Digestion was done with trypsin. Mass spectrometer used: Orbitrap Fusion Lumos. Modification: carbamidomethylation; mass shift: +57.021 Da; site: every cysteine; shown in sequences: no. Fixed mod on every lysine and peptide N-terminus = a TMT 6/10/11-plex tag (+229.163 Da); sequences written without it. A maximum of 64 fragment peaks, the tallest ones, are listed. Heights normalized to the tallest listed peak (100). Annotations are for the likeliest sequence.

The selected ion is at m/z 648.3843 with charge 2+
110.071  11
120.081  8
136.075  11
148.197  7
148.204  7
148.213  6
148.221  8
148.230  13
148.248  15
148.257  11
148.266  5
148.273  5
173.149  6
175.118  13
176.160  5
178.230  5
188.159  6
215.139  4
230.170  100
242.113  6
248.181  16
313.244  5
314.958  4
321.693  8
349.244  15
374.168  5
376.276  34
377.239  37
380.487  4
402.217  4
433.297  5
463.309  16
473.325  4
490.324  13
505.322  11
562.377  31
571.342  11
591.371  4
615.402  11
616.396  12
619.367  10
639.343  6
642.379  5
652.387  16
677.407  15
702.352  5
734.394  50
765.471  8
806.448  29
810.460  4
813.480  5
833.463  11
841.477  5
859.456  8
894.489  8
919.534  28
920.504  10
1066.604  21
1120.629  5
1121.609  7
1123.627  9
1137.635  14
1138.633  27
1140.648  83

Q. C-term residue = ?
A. Lysine (K)

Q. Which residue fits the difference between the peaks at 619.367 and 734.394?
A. Observed 115.027, residue mass 115.027, matched to aspartate (D).

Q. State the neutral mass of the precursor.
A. 1294.754 Da, which is the difference m/z − 1.00728 multiplied by 2.

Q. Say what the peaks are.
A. 120.081 is imm F, 230.170 is cleaved tag, 349.244 is a(1), 376.276 is y(1), 377.239 is b(1), 463.309 is y(2), 490.324 is b(2), 562.377 is y(3), 591.371 is a(3), 619.367 is b(3), 677.407 is y(4), 734.394 is b(4), 806.448 is y(5), 833.463 is b(5), 919.534 is y(6), 920.504 is b(6)

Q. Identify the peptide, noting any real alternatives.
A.
#1 FIEDVSK | high, 99%

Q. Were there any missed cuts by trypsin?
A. Missed cleavages: none.

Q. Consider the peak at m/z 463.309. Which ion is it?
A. The ion y(2) gives the peak at m/z 463.309; it corresponds to the last 2 residues (SK), charge 1+.